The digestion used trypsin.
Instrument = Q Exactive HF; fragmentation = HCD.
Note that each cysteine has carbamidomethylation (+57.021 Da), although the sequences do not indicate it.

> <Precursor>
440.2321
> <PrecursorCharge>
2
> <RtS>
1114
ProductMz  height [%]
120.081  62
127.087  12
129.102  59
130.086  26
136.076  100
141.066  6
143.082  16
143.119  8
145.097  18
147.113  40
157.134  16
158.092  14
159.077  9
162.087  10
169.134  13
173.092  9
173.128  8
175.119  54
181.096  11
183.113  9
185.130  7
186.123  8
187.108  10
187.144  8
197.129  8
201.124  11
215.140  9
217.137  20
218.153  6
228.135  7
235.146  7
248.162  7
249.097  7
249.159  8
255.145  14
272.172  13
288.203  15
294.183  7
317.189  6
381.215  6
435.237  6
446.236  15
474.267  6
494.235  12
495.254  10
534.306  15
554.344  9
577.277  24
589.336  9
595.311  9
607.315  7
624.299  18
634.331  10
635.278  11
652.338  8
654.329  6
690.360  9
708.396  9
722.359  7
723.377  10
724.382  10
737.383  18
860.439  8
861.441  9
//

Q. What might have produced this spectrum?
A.
#1 AALENSFK 0.99

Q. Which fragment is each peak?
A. 120.08 is imm(F), 129.10 is y1-18, 130.09 is y1-17, 143.08 is b2, 147.11 is y1, 294.18 is y2, 381.22 is y3, 495.25 is y4, 624.30 is y5, 737.38 is y6

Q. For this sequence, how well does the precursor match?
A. Calculation gives m/z 440.2322, hence an error of -0.2 ppm.